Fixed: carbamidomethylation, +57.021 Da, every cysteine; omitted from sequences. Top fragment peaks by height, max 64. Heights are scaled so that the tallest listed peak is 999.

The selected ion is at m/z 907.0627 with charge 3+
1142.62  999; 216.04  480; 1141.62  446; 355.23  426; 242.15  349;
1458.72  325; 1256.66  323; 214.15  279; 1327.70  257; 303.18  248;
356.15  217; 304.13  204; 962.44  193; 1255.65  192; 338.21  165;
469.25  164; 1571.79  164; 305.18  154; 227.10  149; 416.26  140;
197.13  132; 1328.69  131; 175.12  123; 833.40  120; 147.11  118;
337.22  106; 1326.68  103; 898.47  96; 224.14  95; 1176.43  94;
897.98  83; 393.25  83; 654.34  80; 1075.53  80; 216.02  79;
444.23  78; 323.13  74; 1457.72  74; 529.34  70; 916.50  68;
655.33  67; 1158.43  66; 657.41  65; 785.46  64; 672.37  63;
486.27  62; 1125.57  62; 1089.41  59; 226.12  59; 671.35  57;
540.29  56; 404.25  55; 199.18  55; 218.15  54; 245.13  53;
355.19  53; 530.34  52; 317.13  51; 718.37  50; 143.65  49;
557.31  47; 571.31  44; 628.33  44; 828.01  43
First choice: EPNPEDEDYSPEELLEDENAVSAK - strong
Calculated monoisotopic mass: 2718.1668 Da
From protein: Transport and Golgi organization protein 1 homolog (MIA3, Q0VC16)
Protein positions: 712-735
Residues the ladder does not order: E1-P2, N3-Y9, P11-L14, E18-A20
Peaks accounted for:
y1: 147.11
y2: 218.15
y3: 305.18
y4: 404.25
y7: 718.37
y8: 833.40
y9: 962.44
y10: 1075.53
b2: 227.10
b9: 1089.41
b10: 1176.43
b3-H2O: 323.13
b10-H2O: 1158.43
Probable co-eluting peptide: QLIMANPQMQQLIQR [z=2] - y1 175.12, b2 242.15, y2 303.18, b3 355.23, y3 416.26, b4 486.27, y4 529.34, b5 557.31, b6 671.35, y6 785.46, y7 916.50, y9 1141.62, y10 1255.65

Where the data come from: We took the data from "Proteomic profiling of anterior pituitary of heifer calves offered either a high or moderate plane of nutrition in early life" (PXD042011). Origin (species): Bos taurus. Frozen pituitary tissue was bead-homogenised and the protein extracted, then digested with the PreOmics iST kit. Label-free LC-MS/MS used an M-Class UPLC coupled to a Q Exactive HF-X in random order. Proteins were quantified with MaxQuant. Conditions of this sample: material: anterior pituitary; time: 21 weeks of age. The protein sample was treated with trypsin for digestion. MS2 fragmentation method: HCD.